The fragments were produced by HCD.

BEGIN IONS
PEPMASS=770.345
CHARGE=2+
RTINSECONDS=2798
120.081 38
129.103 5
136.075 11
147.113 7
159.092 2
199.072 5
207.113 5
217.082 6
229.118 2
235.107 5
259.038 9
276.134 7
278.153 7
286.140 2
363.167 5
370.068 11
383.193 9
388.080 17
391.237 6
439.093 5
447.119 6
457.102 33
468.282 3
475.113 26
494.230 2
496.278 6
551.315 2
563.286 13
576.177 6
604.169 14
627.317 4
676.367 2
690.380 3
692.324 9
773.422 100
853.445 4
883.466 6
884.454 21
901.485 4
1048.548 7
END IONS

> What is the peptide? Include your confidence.
C(cam)DESFQPLGDIMK, probability 99%

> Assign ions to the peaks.
120.081: Imm-F
129.103: y1-H2O
147.113: y1
199.072: internal-ES-H2O
207.113: internal-SF-CO
217.082: internal-ES
229.118: internal-DI
235.107: internal-SF
276.134: internal-FQ
278.153: y2
286.140: internal-LGD
363.167: internal-SFQ
383.193: internal-PLGD
391.237: y3
496.278: internal-PLGDI
563.286: y5
627.317: internal-PLGDIM
676.367: y6
773.422: y7
883.466: y8-H2O
884.454: y8-NH3
901.485: y8
1048.548: y9

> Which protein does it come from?
GRB10-interacting GYF protein 2 (GIGYF2, Q6Y7W6), residues 573 to 585.